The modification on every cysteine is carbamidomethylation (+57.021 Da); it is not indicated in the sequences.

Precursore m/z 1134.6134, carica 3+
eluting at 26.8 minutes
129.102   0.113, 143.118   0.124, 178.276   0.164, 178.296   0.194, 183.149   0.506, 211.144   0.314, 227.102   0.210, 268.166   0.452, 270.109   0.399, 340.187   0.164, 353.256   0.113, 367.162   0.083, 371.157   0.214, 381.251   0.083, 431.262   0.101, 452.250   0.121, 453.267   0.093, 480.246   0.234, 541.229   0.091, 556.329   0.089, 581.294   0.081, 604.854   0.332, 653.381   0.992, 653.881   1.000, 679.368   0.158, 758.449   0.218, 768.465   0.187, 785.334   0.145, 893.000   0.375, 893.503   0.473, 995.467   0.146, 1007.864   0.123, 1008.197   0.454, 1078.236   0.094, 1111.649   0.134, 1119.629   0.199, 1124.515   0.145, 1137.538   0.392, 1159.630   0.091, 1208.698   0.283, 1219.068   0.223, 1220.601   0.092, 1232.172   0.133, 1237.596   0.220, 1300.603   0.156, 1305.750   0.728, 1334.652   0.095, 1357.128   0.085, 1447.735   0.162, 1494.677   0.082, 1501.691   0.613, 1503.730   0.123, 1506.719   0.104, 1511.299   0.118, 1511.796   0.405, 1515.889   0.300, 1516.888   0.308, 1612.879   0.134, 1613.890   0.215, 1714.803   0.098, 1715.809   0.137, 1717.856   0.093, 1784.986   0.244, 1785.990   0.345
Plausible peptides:
1) GIPLPTGDTSPEPELLPGDPLPPPKEVINGNIK, probability 0.90
Formula: C154H249N37O49; Calculated mass: 3400.8130 Da; Mass error: +1.6 ppm; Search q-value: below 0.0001; Organism: Mus musculus; Observed mass: 3400.818 Da
Peak annotations: 431.262 [y_4]; 1111.649 [y_10]; 556.329 [y_10++]; 1208.698 [y_11]; 604.854 [y_11++]; 1305.750 [y_12]; 653.381 [y_12++]; 1515.889 [y_14]; 758.449 [y_14++]; 1784.986 [y_17]; 893.000 [y_17++]; 1232.172 [y_23++]; 1511.299 [y_29++]; 268.166 [b_3]; 381.251 [b_4]; 129.102 [y_1-H2O]; 1613.890 [y_15-NH3]; 143.118 [a_2]; 353.256 [a_4]; 270.109 [int PGD]; 340.187 [int PEL]; 367.162 [int PGDP]; 371.157 [int PTGD]; 452.250 [int PPKE]; 480.246 [int PGDPL]; 581.294 [int PLPTGD]; 679.368 [int PEPELL]; 653.881 [y_12++ iso1]; 893.503 [y_17++ iso1]; 1511.796 [y_29++ iso1]; 1516.888 [y_14 iso1]; 1785.990 [y_17 iso1]

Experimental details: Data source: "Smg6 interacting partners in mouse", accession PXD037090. This sample is of Mus musculus origin. Conditions of this sample: material: chromatoid body from testis; genotype: control (Smg6 floxed, Ngn3-Cre negative); extract: DDX4 immunoprecipitation (chromatoid body isolation). The proteins were cleaved with trypsin. Spectra were recorded on LTQ Orbitrap Elite using HCD fragmentation.